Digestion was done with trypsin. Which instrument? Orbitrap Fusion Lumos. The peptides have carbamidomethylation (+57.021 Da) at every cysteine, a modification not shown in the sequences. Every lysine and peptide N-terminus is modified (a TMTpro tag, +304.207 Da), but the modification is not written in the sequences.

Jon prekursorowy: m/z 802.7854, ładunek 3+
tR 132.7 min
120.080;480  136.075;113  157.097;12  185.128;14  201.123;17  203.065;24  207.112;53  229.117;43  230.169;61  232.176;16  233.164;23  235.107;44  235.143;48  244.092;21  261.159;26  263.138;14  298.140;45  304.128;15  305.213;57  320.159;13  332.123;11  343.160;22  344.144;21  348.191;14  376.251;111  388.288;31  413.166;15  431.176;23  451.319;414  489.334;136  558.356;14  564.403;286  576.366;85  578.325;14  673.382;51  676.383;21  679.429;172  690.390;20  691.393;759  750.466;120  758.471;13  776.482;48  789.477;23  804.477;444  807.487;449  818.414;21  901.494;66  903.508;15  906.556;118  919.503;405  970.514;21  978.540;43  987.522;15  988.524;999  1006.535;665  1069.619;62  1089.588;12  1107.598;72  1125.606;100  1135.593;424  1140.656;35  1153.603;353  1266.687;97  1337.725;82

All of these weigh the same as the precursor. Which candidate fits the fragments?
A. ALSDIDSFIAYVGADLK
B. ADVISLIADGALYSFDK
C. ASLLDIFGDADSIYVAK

Selected: A, ALSDIDSFIAYVGADLK.

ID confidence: 0.99
Peaks accounted for: {"immonium F": 120.080, "immonium Y": 136.075, "internal-VG": 157.097, "internal-IA": 185.128, "internal-LS": 201.123, "internal-SD": 203.065, "internal-SF-CO": 207.112, "internal-DI": 229.117, "internal-FI-CO": 233.164, "internal-SF": 235.107, "internal-YV-CO": 235.143, "internal-GAD": 244.092, "internal-FI": 261.159, "internal-YV": 263.138, "cleaved tag": 305.213, "internal-YVG": 320.159, "internal-VGAD": 343.160, "internal-DID": 344.144, "internal-SFI": 348.191, "b(1)+": 376.251, "internal-SDID": 431.176, "y(1)+": 451.319, "b(2)+": 489.334, "b(3)-H2O+": 558.356, "y(2)+": 564.403, "b(3)+": 576.366, "b(4)-H2O+": 673.382, "y(3)+": 679.429, "b(4)+": 691.393, "y(4)+": 750.466, "a(5)+": 776.482, "y(5)-H2O+": 789.477, "b(5)+": 804.477, "y(5)+": 807.487, "b(6)-H2O+": 901.494, "y(6)+": 906.556, "b(6)+": 919.503, "a(7)+": 978.540, "b(7)-H2O+": 988.524, "b(7)+": 1006.535, "y(7)+": 1069.619, "a(8)+": 1125.606, "b(8)-H2O+": 1135.593, "y(8)+": 1140.656, "b(8)+": 1153.603, "b(9)+": 1266.687, "b(10)+": 1337.725}